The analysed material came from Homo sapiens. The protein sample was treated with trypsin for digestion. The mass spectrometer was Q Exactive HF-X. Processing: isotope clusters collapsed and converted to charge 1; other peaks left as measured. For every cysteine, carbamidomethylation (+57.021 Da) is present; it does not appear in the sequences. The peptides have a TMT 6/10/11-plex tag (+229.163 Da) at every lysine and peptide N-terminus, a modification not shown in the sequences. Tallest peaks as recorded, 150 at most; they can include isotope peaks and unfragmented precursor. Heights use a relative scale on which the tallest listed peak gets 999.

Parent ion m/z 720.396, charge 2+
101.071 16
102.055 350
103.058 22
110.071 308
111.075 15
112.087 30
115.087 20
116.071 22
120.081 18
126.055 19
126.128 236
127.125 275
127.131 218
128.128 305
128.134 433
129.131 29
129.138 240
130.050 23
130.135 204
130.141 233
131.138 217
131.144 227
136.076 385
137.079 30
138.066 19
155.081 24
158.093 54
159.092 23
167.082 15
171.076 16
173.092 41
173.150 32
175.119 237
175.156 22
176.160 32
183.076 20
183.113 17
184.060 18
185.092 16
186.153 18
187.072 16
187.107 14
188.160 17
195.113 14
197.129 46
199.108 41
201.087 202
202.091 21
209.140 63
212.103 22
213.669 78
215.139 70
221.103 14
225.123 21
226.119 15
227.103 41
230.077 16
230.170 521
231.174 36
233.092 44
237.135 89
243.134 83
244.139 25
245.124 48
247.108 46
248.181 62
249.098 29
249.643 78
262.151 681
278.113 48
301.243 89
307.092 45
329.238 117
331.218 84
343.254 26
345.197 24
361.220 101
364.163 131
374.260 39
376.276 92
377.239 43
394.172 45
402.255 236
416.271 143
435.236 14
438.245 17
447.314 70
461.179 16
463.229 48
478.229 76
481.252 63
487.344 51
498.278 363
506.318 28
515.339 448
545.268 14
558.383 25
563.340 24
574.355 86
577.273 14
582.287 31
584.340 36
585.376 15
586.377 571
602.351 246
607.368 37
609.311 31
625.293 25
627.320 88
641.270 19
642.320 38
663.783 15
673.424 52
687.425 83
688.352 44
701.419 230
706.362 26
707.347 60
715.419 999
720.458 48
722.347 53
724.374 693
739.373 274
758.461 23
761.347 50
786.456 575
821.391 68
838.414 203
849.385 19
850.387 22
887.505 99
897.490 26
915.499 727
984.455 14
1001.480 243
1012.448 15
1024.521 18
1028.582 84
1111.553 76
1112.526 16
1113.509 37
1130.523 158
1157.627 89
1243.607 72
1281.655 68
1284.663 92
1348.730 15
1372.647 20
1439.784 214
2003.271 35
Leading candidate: VSWVPPPADSR - 99%
PTMs: only the fixed ones; Explained intensity: 37%; Bonds covered: 8 of 10; Source protein: Receptor-type tyrosine-protein phosphatase F (PTPRF, P10586); Location: 625-635; Organism: Homo sapiens; Residues the ladder does not order: P7-D9
Annotation: {"175.12": "y1", "262.15": "y2", "545.27": "y5", "642.32": "y6", "739.37": "y7", "1024.52": "y9", "1111.55": "y10", "329.24": "b1", "416.27": "b2", "602.35": "b3", "701.42": "b4", "158.09": "y1-NH3", "244.14": "y2-H2O", "245.12": "y2-NH3", "625.29": "y6-NH3", "722.35": "y7-NH3", "584.34": "b3-H2O", "301.24": "a1", "574.36": "a3", "673.42": "a4", "1439.78": "parent", "112.09": "imm(R-NH3)", "159.09": "imm(W)", "230.17": "tag ion", "126.13": "reporter", "127.13": "reporter", "127.13": "reporter", "128.13": "reporter", "128.13": "reporter", "129.13": "reporter", "129.14": "reporter", "130.14": "reporter", "130.14": "reporter", "131.14": "reporter", "131.14": "reporter", "231.17": "tag ion 13C"}